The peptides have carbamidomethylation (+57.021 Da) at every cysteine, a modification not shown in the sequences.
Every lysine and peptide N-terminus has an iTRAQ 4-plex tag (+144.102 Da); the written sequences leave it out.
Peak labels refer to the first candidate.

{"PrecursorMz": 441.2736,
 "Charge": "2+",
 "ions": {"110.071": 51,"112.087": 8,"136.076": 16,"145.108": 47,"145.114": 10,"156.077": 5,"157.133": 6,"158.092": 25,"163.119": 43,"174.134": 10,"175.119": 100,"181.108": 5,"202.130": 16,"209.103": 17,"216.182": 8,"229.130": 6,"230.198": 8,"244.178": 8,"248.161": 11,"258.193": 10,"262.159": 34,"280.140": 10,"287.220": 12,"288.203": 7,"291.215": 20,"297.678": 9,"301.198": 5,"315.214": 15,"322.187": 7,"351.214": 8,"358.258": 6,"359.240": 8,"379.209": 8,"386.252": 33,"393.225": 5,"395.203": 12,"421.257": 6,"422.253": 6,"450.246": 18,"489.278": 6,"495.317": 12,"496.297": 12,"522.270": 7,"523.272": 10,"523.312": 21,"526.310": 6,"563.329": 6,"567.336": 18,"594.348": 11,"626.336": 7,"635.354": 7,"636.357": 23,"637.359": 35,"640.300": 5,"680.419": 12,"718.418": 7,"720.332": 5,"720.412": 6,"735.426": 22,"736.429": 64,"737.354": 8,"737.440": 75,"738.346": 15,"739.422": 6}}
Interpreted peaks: 175.119 = y1; 288.203 = y2; 359.240 = y3; 496.297 = y4; 567.336 = y5; 680.419 = y6; 202.130 = b1; 315.214 = b2; 386.252 = b3; 523.312 = b4; 262.159 = b4^2; 594.348 = b5; 297.678 = b5^2; 158.092 = y1-NH3; 174.134 = a1; 287.220 = a2; 358.258 = a3; 495.317 = a4; 280.140 = int(AHA); 322.187 = int(LAH); 393.225 = int(LAHA); 110.071 = H immonium; 112.087 = R-NH3 immonium; 145.108 = cleaved tag
Assignment: GLAHAIR (99%)
PTMs: only the fixed ones
Formula: C36[13C]3H68N13[15N]O9
Share of listed intensity explained: 47%
Measured neutral mass: 880.533 Da
Residues whose order the peaks leave open: none

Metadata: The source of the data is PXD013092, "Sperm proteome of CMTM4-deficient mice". The sample under study is from Mus musculus. Recorded for this sample: material: sperm; itraq mix: Cmtm4 knockout and wild type. The digest was prepared with trypsin. Acquisition was done on Q Exactive.